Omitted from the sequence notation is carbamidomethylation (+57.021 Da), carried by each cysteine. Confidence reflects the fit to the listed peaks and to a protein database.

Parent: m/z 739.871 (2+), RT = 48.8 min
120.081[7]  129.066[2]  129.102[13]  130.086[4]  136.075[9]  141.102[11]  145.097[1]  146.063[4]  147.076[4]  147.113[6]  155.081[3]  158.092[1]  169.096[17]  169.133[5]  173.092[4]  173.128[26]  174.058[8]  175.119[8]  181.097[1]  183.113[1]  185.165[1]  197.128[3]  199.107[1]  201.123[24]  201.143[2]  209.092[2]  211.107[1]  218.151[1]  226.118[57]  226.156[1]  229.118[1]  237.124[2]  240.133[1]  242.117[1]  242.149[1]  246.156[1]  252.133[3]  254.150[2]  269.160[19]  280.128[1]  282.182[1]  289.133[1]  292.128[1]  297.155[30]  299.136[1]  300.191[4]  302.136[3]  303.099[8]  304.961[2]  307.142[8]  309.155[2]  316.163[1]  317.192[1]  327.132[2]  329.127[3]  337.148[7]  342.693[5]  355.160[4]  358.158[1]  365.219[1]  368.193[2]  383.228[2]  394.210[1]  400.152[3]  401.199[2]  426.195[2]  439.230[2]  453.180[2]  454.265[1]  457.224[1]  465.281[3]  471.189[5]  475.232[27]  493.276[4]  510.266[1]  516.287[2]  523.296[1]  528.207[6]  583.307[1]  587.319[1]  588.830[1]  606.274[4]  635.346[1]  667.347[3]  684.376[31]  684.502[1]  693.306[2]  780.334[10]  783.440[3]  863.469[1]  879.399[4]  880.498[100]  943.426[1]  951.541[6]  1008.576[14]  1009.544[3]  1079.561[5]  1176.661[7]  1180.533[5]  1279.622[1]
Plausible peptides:
- (+42.01)-MEPAGAPVPAGAAAAR | 99%
Monoisotopic mass: 1477.7347 Da; Explained intensity: 50%; From protein: Histone acetyltransferase (Kat7, A0AA74KSS6); Position in protein: 1-16; Species: Mus musculus
Identified fragments: y1 at 175.119, y2 at 246.156, y3 at 317.192, y6 at 516.287, y7 at 587.319, y8 at 684.376, y8^2 at 342.693, y9 at 783.440, y10 at 880.498, y11 at 951.541, y14 at 1176.661, y14^2 at 588.830, b1 at 174.058, b2 at 303.099, b3 at 400.152, b4 at 471.189, b5 at 528.207, y1-NH3 at 158.092, y8-NH3 at 667.347, y10-NH3 at 863.469, b4-H2O at 453.180, a1 at 146.063, PAG internal at 226.118, PAGA internal at 297.155, EPAG internal at 355.160, APVP internal at 365.219, PAGAA internal at 368.193, PAGAP internal at 394.210, PAGAAA internal at 439.230, PAGAPV internal at 493.276
Probable co-eluting peptide: SIVTAEVSSMPACK, 2+, precursor 740.36. Ions: y1 at 147.113, b2 at 201.123, b3 at 300.191, y2 at 307.142, y4 at 475.232, y5 at 606.274, y6 at 693.306, y7 at 780.334, y8 at 879.399, y11 at 1180.533

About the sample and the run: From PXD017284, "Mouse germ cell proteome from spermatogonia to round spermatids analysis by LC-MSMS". This one is from Mus musculus. Sample conditions: material: male germ cells; fraction: fraction 2. The digestion used trypsin. Run on Q Exactive HF, fragmented with HCD.